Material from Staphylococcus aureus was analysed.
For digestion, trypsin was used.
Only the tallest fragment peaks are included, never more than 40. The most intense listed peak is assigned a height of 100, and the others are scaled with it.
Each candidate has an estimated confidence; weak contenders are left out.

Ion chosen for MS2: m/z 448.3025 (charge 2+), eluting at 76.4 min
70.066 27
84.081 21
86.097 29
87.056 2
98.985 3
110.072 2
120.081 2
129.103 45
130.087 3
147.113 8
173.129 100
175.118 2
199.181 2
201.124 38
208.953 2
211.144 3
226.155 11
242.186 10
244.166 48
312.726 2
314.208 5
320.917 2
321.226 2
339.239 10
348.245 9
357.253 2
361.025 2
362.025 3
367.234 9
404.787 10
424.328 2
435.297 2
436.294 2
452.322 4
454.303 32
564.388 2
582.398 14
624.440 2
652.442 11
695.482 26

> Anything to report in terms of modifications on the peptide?
Negative.

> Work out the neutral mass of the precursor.
From (m/z − 1.00728) × 2 we get 894.590 Da.

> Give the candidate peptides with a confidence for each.
SLLKPLPK
Confidence: almost certain, 99%

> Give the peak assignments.
Imm-P (70.07), Imm-K-NH3 (84.08), Imm-L/I (86.10), y1-H2O (129.10), y1-NH3 (130.09), y1 (147.11), a2 (173.13), b2 (201.12), int(PL) (211.14), y2-H2O (226.16), int(LK) (242.19), y2 (244.17), b3 (314.21), y3-H2O (339.24), y6^2 (348.25), y3 (357.25), y7^2 (404.79), y4-H2O (436.29), int(LLKP) (452.32), y4 (454.30), y5 (582.40), b6 (652.44), y6 (695.48)